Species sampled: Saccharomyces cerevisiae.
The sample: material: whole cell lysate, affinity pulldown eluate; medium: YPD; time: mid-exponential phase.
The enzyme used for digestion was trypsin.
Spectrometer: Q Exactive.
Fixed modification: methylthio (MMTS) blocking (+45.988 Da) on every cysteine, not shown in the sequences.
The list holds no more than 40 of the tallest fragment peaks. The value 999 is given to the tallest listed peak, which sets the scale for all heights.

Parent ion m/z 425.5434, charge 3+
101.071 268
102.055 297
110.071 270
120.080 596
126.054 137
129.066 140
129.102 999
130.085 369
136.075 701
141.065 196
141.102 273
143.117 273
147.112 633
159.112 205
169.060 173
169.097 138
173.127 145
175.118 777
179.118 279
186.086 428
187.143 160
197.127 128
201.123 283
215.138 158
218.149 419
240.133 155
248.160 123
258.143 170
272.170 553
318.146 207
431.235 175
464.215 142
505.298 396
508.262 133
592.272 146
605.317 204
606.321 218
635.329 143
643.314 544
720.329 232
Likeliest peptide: ANVGNVQQMDAK (99%)
Calculated mass: 1273.6085 Da
Error: -0.1 ppm
Protein's organism: Saccharomyces cerevisiae
Precursor neutral mass: 1273.608 Da
Order not fixed by the main ion series: A1-N2, V3-V6, M9-D10
Fragment ions:
101.071 268 imm Q
102.055 297 ?
110.071 270 ?
120.080 596 ?
126.054 137 ?
129.066 140 ?
129.102 999 y1-H2O
130.085 369 y1-NH3
136.075 701 ?
141.065 196 ?
141.102 273 ?
143.117 273 ?
147.112 633 y1
159.112 205 ?
169.060 173 b2-NH3
169.097 138 ?
173.127 145 ?
175.118 777 ?
179.118 279 ?
186.086 428 b2
187.143 160 ?
197.127 128 ?
201.123 283 y2-NH3
215.138 158 ?
218.149 419 y2
240.133 155 ?
248.160 123 ?
258.143 170 ?
272.170 553 ?
318.146 207 ?
431.235 175 ?
464.215 142 y4
505.298 396 ?
508.262 133 ?
592.272 146 y5
605.317 204 ?
606.321 218 ?
635.329 143 ?
643.314 544 ?
720.329 232 y6